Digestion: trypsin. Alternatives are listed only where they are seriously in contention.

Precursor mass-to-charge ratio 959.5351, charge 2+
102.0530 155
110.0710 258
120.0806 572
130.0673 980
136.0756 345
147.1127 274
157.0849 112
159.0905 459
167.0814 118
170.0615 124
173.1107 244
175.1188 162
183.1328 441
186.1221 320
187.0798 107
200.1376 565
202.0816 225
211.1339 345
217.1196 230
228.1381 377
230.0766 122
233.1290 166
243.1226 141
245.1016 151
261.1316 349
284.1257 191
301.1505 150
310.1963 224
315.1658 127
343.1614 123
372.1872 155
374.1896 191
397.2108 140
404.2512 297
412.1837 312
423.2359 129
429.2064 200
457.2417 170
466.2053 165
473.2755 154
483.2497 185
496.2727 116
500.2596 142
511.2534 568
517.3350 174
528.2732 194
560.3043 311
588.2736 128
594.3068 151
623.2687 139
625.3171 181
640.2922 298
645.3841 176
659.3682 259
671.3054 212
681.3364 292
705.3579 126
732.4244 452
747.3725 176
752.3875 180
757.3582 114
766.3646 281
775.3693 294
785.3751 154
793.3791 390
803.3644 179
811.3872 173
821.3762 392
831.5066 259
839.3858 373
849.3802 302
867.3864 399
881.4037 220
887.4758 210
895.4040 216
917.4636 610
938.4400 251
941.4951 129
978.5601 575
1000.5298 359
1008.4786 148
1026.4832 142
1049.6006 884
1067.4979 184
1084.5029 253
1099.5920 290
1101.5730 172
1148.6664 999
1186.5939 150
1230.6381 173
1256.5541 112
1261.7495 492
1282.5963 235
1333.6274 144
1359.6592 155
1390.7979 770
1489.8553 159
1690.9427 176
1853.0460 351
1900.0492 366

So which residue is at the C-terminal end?
Lysine (K)

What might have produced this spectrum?
QVSNVEIVAFVSQIGSIK [almost certain]

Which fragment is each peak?
Imm-F 120.0806; y1 147.1127; a2 200.1376; b2 228.1381; internal VSN 301.1505; b3 315.1658; internal NVE 343.1614; y4 404.2512; b4-NH3 412.1837; b4 429.2064; b5-NH3 511.2534; y5 517.3350; b5 528.2732; b6-NH3 640.2922; y6 645.3841; y7 732.4244; b7-H2O 752.3875; y8 831.5066; y9 978.5601; y10 1049.6006; y11 1148.6664; y12 1261.7495; y13 1390.7979; y14 1489.8553; y16 1690.9427
Probable co-eluting peptide: VGGDNIDIGANPSAEDGDEELEDGTEMVNNIVHTFR (4+), giving y1 175.1188; y3 423.2359; y8 1000.5298; b11 1026.4832; y10 1230.6381